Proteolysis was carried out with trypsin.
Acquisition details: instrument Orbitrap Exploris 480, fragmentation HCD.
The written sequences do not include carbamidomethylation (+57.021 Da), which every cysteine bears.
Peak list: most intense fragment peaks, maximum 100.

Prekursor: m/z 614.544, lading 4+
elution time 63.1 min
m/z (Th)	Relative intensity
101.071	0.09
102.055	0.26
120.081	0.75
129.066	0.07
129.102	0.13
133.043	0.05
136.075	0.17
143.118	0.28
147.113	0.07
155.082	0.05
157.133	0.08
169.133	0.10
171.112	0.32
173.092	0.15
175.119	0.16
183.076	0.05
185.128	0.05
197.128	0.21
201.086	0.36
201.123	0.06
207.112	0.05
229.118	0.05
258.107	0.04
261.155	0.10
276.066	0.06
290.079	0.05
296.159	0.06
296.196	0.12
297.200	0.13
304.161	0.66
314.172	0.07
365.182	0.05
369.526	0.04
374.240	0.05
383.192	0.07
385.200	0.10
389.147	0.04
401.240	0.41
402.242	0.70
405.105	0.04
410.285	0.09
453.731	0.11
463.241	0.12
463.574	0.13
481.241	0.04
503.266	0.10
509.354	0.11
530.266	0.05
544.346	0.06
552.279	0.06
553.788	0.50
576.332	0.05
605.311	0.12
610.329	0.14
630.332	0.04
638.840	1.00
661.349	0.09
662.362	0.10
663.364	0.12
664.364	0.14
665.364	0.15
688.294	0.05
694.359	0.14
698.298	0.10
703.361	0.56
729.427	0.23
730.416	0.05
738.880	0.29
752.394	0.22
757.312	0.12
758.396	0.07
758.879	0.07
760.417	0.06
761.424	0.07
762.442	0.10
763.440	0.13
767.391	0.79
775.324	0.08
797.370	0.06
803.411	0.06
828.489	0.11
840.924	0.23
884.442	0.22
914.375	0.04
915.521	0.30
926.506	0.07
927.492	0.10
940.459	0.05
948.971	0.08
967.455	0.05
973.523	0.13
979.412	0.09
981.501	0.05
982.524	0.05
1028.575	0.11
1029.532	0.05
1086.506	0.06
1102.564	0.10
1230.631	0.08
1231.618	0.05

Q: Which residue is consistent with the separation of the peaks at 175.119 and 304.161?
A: The step is 129.042; glutamate (E) has residue mass 129.043 and matches it.

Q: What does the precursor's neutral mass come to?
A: 2454.147 Da = 4 × (m/z − 1.00728).

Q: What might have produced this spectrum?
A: VALDCESFGAEGITVHPRPDER - firm

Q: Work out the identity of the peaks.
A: 101.071 int(GA-CO), 102.055 Imm-E, 120.081 Imm-F, 129.066 int(GA), 133.043 Imm-C(cam), 143.118 a2, 157.133 int(AL-CO), 171.112 b2, 175.119 y1, 185.128 int(AL), 201.123 int(TV), 229.118 int(LD), 258.107 int(GAE), 276.066 int(DC), 290.079 int(CE), 304.161 y2, 369.526 y9 3+, 385.200 y6 2+, 389.147 int(LDC), 405.105 int(DCE), 453.731 y7 2+, 503.266 y8 2+, 553.788 y9 2+, 610.329 y10 2+, 630.332 y11-NH3 2+, 638.840 y11 2+, 688.294 b6, 694.359 y12-H2O 2+, 703.361 y12 2+, 738.880 y13 2+, 757.312 b7-H2O, 758.879 y14-NH3 2+, 767.391 y14 2+, 775.324 b7, 840.924 y15 2+, 884.442 y16 2+, 979.412 b9
Apparently also in the isolation window: EALSVNAGIINK, charge 2, m/z 614.85; its peaks: 147.113 y1, 201.086 b2, 261.155 y2, 314.172 b3, 374.240 y3, 544.346 y5, 729.427 y7, 828.489 y8, 915.521 y9